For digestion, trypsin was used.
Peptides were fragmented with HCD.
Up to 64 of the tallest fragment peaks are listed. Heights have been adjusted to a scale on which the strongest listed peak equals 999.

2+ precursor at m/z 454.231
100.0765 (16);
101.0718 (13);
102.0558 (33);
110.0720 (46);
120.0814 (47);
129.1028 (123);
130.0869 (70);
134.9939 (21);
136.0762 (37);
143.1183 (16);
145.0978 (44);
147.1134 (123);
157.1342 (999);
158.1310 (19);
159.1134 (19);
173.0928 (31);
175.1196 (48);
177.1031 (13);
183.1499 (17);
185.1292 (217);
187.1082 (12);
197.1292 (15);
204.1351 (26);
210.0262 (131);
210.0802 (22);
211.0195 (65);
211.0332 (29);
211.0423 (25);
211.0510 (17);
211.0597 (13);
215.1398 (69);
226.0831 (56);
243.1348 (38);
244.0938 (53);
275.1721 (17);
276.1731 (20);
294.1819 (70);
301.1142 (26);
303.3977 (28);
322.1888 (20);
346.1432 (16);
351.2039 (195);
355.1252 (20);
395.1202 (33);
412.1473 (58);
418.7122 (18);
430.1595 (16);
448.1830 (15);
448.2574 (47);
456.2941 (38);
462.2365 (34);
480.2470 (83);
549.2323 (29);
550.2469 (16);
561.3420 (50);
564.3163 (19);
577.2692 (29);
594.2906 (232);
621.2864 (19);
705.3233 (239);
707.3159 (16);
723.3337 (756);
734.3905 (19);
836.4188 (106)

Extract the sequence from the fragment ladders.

Since the precursor at m/z 454.231 has charge 2+, its neutral mass is 906.447 Da.

y series (read from the C-terminus; start 19.018, water plus a proton):
y1 147.1134: +128.0956 = K
y2 294.1819: +147.0685 = F
y3 351.2039: +57.0220 = G
y4 480.2470: +129.0431 = E
y5 594.2906: +114.0436 = N
y6 723.3337: +129.0431 = E
y7 836.4188: +113.0851 = L/I
Last y -> MH+ (whole peptide): 71.04 = A

The peptide comes out as ALENEGFK, calculated mass 906.445 Da. Note that the steps do not separate L from I.

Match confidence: very high
Matched peaks: 147.1134 -> y(1), 294.1819 -> y(2), 351.2039 -> y(3), 480.2470 -> y(4), 594.2906 -> y(5), 723.3337 -> y(6), 836.4188 -> y(7), 418.7122 -> y(7) 2+, 185.1292 -> b(2), 129.1028 -> y(1)-H2O, 130.0869 -> y(1)-NH3, 276.1731 -> y(2)-H2O, 462.2365 -> y(4)-H2O, 577.2692 -> y(5)-NH3, 705.3233 -> y(6)-H2O, 157.1342 -> a(2), 215.1398 -> int(LE-CO), 226.0831 -> int(EN-H2O), 243.1348 -> int(LE), 244.0938 -> int(EN), 301.1142 -> int(NEG), 430.1595 -> int(ENEG), 448.1830 -> int(NEGF), 102.0558 -> immonium E, 120.0814 -> immonium F